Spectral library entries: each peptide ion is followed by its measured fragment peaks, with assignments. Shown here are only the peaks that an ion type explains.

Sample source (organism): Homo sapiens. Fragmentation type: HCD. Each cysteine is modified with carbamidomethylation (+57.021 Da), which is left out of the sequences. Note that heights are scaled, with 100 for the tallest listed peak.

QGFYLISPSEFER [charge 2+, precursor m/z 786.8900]
{120.082, 36%} = imm F
{136.076, 51%} = imm Y
{168.078, 8%} = b2-H2O
{173.129, 8%} = IS-CO internal
{175.120, 22%} = y1
{186.089, 13%} = b2
{201.124, 12%} = IS internal
{277.156, 7%} = YL internal
{316.129, 15%} = b3-NH3
{333.157, 30%} = b3
{368.162, 13%} = GFY internal
{478.212, 9%} = b4-H2O
{479.193, 21%} = b4-NH3
{481.247, 7%} = GFYL internal
{496.225, 7%} = b4
{581.310, 6%} = a5
{591.297, 8%} = b5-H2O
{592.283, 12%} = b5-NH3
{609.306, 3%} = b5
{704.374, 3%} = b6-H2O
{764.360, 39%} = y6
{777.887, 19%} = precursor-H2O++
{851.394, 100%} = y7
{964.478, 76%} = y8
{1077.567, 36%} = y9
{1240.625, 28%} = y10
{1387.693, 7%} = y11
Chance of being right: 99%

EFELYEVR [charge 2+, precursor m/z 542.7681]
{120.081, 18%} = imm F
{136.076, 9%} = imm Y
{158.092, 2%} = y1-NH3
{175.118, 18%} = y1
{215.139, 4%} = EL-CO internal
{243.133, 4%} = EL internal
{249.123, 45%} = a2
{249.158, 3%} = LY-CO internal
{257.160, 5%} = y2-NH3
{259.107, 32%} = b2-H2O
{274.187, 47%} = y2
{277.117, 10%} = b2
{277.153, 2%} = LY internal
{283.650, 2%} = y4++
{293.112, 6%} = YE internal
{340.191, 2%} = y5++
{385.218, 4%} = y3-H2O
{388.149, 30%} = b3-H2O
{403.229, 41%} = y3
{406.155, 5%} = b3
{501.232, 6%} = b4-H2O
{549.264, 3%} = y4-NH3
{566.292, 100%} = y4
{679.375, 63%} = y5
{790.407, 13%} = y6-H2O
{808.418, 55%} = y6
{955.492, 3%} = y7
Chance of being right: 99%

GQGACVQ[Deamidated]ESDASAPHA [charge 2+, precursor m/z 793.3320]
{129.066, 5%} = GA internal
{133.043, 11%} = imm C(cam)
{158.092, 6%} = a2
{169.061, 9%} = b2-NH3
{186.087, 19%} = b2
{187.071, 7%} = DA internal
{207.124, 5%} = PH-CO internal
{227.114, 25%} = y2
{232.075, 7%} = AC internal
{232.111, 15%} = CV-CO internal
{235.119, 23%} = PH internal
{243.109, 23%} = b3
{260.106, 7%} = CV internal
{286.151, 8%} = a4
{289.096, 21%} = GAC internal
{297.119, 7%} = b4-NH3
{306.156, 10%} = y3-H2O
{314.146, 11%} = b4
{324.167, 100%} = y3
{388.166, 6%} = GACV internal
{389.149, 5%} = CVQ[Deamidated] internal
{395.203, 14%} = y4
{457.151, 7%} = b5-NH3
{482.236, 16%} = y5
{553.273, 18%} = y6
{668.297, 7%} = y7
{755.331, 20%} = y8
{866.363, 5%} = y9-H2O
{884.374, 25%} = y9
{995.406, 14%} = y10-H2O
{1013.418, 31%} = y10
{1112.486, 18%} = y11
{1272.515, 12%} = y12
{1400.577, 9%} = y14
Chance of being right: 99%

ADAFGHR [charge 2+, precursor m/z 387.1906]
{110.072, 26%} = imm H
{120.082, 36%} = imm F
{158.093, 10%} = y1-NH3
{159.077, 31%} = a2
{175.120, 59%} = y1
{187.072, 48%} = b2
{195.089, 4%} = GH internal
{230.115, 3%} = a3
{258.109, 20%} = b3
{258.639, 25%} = y4++
{294.158, 28%} = y5++
{312.181, 11%} = y2
{351.672, 18%} = y6++
{369.201, 100%} = y3
{499.241, 3%} = y4-NH3
{516.271, 90%} = y4
{587.307, 71%} = y5
{702.337, 26%} = y6
Chance of being right: 99%

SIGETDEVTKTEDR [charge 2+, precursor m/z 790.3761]
{159.077, 3%} = GE-CO internal
{173.129, 66%} = a2
{175.119, 23%} = y1
{187.072, 5%} = GE internal
{201.124, 26%} = b2
{258.145, 14%} = b3
{290.147, 22%} = y2
{387.188, 5%} = b4
{403.148, 5%} = GETD internal
{520.239, 22%} = y4
{597.285, 21%} = y10++
{648.333, 15%} = y5
{681.310, 16%} = y12-H2O++
{690.320, 100%} = y12++
{714.293, 7%} = b7-H2O
{746.864, 7%} = y13++
{749.384, 59%} = y6
{781.370, 24%} = precursor-H2O++
{848.449, 27%} = y7
{977.494, 26%} = y8
{1092.520, 28%} = y9
{1193.567, 36%} = y10
{1379.626, 52%} = y12
{1405.632, 8%} = b13
Chance of being right: 99%